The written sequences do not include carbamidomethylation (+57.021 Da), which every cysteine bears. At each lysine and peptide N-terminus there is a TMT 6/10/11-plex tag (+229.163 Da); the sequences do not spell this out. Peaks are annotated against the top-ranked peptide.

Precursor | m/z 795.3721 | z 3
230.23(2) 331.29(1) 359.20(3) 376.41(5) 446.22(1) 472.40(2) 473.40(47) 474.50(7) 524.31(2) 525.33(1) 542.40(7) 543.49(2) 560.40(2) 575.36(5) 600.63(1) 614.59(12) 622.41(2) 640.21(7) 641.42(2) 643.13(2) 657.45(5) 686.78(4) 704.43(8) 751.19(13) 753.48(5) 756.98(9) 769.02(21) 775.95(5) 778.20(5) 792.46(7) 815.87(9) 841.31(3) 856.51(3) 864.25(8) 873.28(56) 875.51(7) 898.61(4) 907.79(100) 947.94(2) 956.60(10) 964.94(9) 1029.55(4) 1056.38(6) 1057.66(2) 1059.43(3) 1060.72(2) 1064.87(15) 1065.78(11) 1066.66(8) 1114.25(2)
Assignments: 376.41: y1+ +K | 473.40: y2+ +P | 359.20: b1+ +E | 575.36: b3+ +SE | 704.43: b4+ +E | 875.51: b6+ +GN | 614.59: b9++ +PVR | 751.19: b12++ +GSE | 815.87: b13++ +E | 873.28: b14++ +D | 956.60: b15++ +S(ph) | 542.40: y3-H3PO4+ | 856.51: y14-H3PO4++ | 964.94: y16-H3PO4++ | 864.25: b14-H2O++ | 907.79: b15-H3PO4++ | 331.29: a1+ | 474.50: y2+ isotope | 543.49: y3-H3PO4+ isotope
Proposed peptide: ESEEGNPVRGSEEDS(ph)PK (99%)
Elemental formula: C89[13C]8H157N24[15N]2O41P
Monoisotopic mass: 2383.0946 Da
Precursor mass error: -0.1 ppm
Matched intensity: 68%
Backbone bonds with an ion: 10 of 16
Measured neutral mass: 2383.094 Da
Order taken from the database: S2-E3, G5-N6, P7-R9, G10-E12

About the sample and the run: The biological source of the sample is Homo sapiens. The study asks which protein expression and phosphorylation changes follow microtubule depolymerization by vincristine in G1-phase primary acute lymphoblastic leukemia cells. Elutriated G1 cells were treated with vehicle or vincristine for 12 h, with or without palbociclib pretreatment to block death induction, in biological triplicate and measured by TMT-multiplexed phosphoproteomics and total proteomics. RIPA lysis, FASP trypsin/LysC digestion, TMT10-plex labelling, TiO2 and Fe-NTA phosphopeptide enrichment, basic pH RP fractionation into 18 super-fractions, nanoLC C18, Orbitrap Fusion Lumos SPS-MS3. Recorded for this sample: strain: ALL-5 primary acute lymphoblastic leukemia cells; material: cells (G1 phase, elutriated); health: acute lymphoblastic leukemia; medium: Iscove's Modified Dulbecco's Medium with supplements; extract: phosphopeptide enriched (TiO2 and Fe-NTA). Proteolysis: trypsin. The peptides were measured on Orbitrap Fusion Lumos. MS2 resolution: low (0.5 m/z tolerance).